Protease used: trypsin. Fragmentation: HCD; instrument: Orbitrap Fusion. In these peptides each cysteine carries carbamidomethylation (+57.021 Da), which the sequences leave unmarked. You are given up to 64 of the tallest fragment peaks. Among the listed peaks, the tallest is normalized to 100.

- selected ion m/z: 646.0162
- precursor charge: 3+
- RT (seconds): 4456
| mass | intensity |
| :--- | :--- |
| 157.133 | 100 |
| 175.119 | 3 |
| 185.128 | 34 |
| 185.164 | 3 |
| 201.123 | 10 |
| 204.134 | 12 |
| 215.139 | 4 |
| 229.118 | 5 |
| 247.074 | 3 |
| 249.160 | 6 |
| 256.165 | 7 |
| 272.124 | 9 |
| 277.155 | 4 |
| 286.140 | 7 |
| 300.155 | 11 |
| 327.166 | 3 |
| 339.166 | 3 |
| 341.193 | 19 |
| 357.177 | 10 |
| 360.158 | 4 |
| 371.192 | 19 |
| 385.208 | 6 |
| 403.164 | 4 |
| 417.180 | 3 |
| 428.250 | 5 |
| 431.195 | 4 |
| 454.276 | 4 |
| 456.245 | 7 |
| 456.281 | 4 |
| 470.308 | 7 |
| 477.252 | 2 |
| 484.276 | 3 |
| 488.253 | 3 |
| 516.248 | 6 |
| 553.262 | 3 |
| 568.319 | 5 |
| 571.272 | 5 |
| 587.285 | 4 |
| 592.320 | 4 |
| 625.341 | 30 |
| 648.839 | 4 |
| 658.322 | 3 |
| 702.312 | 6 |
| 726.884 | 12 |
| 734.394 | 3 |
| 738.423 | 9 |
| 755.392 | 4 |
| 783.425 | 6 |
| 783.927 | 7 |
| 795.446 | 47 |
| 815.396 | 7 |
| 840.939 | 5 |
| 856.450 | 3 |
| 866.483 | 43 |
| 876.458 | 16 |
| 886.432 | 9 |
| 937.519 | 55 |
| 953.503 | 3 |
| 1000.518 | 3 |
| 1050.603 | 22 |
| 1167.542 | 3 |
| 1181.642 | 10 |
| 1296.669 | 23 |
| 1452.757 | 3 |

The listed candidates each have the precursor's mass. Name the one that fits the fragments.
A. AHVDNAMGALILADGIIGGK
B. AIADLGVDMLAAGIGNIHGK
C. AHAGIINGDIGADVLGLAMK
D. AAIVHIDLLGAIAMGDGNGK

Answer: B

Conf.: 0.99
Fragment annotation: 157.133 = a2; 937.519 = y10; 795.446 = y8; 866.483 = y9; 185.128 = b2; 625.341 = y6; 1296.669 = y13; 1050.603 = y11; 341.193 = y3; 371.192 = b4; 876.458 = y18^2; 726.884 = y15^2; 204.134 = y2; 300.155 = internal IAD; 357.177 = internal ADLG; 1181.642 = y12; 201.123 = internal DL-CO; 886.432 = b9; 272.124 = internal GVD; 738.423 = y7; 256.165 = b3; 783.927 = y16^2 13C; 286.140 = internal DLG; 385.208 = internal DLGV; 783.425 = y16^2; 840.939 = y17^2; 229.118 = internal DL; 568.319 = y5; 454.276 = y4; 648.839 = y13^2; 360.158 = internal DML; 755.392 = b8; 431.195 = internal DMLA; 403.164 = internal GVDM; 456.281 = a5; 1452.757 = y15; 484.276 = b5; 247.074 = internal DM